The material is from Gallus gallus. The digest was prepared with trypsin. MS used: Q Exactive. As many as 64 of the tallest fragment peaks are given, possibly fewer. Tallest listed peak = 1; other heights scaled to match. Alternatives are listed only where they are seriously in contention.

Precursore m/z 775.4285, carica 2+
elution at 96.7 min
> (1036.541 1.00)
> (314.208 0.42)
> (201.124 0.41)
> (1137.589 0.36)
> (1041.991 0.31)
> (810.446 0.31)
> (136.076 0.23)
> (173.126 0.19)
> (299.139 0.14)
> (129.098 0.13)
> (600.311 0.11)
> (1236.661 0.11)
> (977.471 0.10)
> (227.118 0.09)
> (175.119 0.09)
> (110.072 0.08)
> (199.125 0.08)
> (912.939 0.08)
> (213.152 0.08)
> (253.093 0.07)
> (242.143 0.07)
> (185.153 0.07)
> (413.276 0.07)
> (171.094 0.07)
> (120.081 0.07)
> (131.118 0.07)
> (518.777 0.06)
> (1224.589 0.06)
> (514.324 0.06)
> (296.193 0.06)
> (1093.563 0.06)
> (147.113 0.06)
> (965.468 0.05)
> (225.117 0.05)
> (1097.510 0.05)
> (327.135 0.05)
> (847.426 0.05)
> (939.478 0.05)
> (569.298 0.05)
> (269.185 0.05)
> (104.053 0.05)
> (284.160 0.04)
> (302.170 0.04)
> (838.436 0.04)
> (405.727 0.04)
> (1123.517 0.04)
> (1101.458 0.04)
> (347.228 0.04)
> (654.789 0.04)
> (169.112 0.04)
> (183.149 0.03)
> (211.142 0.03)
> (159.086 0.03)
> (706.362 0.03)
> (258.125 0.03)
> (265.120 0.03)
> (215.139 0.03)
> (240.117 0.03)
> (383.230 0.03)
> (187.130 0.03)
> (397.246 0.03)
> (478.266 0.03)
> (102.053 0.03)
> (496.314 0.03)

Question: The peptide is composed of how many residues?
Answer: 15 residues long.

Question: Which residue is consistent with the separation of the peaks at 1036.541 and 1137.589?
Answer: Between the peaks lies a gap of 101.048, matching threonine (T), for which the residue mass is 101.048.

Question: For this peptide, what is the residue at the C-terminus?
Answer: Arginine, written R.

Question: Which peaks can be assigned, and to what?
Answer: y1 175.119 | y6 600.311 | y8 810.446 | y8(2+) 405.727 | y10 1036.541 | y10(2+) 518.777 | y11 1137.589 | y11(2+) 569.298 | y12 1236.661 | b2 201.124 | b3 314.208 | b4 413.276 | b5 514.324 | b3-H2O 296.193 | b5-H2O 496.314 | a2 173.126 | PL-CO internal 183.149 | PL internal 211.142

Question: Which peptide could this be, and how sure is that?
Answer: SLLVTPEPLPAAGER [0.90]

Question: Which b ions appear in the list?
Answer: b2, b3, b4 and b5.

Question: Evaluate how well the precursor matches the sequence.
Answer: Since the calculated m/z is 775.4329, the error works out to -5.6 ppm.

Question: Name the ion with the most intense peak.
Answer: Peak m/z 1036.541 -> y10: the last 10 residues (PEPLPAAGER), charge 1+.

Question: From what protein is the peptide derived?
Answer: Nuclear pore complex protein Nup214 (NUP214, A0A8V1AHN3), residues 412 to 426.